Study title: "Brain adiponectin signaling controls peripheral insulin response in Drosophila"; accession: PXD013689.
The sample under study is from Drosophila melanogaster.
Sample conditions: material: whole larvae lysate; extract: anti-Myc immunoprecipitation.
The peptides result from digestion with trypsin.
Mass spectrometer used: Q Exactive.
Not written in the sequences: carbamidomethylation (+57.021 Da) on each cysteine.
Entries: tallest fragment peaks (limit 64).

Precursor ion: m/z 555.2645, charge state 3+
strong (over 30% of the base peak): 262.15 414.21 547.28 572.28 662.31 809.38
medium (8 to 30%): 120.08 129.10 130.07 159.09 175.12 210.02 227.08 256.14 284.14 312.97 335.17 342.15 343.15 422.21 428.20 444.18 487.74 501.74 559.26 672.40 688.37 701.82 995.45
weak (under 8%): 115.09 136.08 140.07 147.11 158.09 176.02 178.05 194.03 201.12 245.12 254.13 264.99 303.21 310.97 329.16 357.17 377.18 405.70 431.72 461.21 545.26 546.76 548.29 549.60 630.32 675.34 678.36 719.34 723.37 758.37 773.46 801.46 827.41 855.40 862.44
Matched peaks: 175.12 is y1, 262.15 is y2, 377.18 is y3, 547.28 is y5, 662.31 is y6, 809.38 is y7, 995.45 is y8, 546.76 is y9++, 329.16 is b3, 444.18 is b4, 572.28 is b5, 335.17 is b6++, 855.40 is b7, 428.20 is b7++, 501.74 is b8++, 559.26 is b9++, 701.82 is b12++, 158.09 is y1-NH3, 245.12 is y2-NH3, 827.41 is a7, 256.14 is PW-CO internal, 284.14 is PW internal, 120.08 is Imm-F, 159.09 is Imm-W
Proposed sequence: GRDDKPWFDGLDSR (99%)
Modifications: none
Chemical formula: C72H106N22O24
Share of listed intensity explained: 60%
Protein's organism: Drosophila melanogaster
Order not fixed by the main ion series: G1-D3, G10-L11